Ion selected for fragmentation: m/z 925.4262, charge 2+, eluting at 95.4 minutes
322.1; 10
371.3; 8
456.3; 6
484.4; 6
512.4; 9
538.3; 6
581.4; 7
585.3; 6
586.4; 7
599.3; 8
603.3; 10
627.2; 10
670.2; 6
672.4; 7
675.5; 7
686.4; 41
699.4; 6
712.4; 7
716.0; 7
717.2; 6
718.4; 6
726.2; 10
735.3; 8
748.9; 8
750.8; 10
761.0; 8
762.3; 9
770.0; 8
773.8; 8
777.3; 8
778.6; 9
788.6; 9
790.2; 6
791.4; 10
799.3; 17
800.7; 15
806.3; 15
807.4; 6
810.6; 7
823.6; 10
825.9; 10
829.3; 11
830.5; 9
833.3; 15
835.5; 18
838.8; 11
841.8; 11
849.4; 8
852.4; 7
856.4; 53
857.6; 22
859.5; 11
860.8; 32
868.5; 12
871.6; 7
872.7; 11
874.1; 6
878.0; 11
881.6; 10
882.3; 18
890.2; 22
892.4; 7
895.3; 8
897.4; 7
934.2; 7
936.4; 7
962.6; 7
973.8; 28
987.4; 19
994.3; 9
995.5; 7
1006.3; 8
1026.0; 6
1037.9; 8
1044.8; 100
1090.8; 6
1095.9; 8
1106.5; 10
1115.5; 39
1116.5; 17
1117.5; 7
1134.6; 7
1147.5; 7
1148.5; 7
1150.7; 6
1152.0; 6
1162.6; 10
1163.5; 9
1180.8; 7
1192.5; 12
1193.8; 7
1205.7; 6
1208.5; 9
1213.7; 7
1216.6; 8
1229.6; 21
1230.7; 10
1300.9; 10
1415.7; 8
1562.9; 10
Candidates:
  SSIFDANAGMGLSSSFMK (confidence 99%)
Explained intensity: 25%
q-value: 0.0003
Observed mass: 1848.838 Da
Order not shown by the fragments: S1-F4, D5-A6, S14-K18
Explained peaks:
| m/z | ion |
|---|---|
| 856.4 | y8 |
| 686.4 | y6 |
| 1115.5 | y11 |
| 1229.6 | y12 |
| 987.4 | y9 |
| 1116.5 | y11 isotope |
| 799.3 | y7 |
| 806.3 | b8 |
| 1230.7 | y12 isotope |
| 603.3 | b6-H2O |
| 994.3 | b10 |
| 1415.7 | y14 |
| 735.3 | b7 |
| 599.3 | y5 |
| 1147.5 | b12-NH3 |
| 807.4 | b8 isotope |

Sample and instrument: The study covers Triticum aestivum and [Pennisetum] glaucum subsp. monodii. Sample conditions: extract: total protein, SDS-PAGE pre-fractionated, in-gel tryptic digest. Proteins were subjected to digestion with trypsin. Instrument: LTQ Orbitrap Elite; fragmentation: CID. Expect fragment mass errors of up to 0.5 m/z.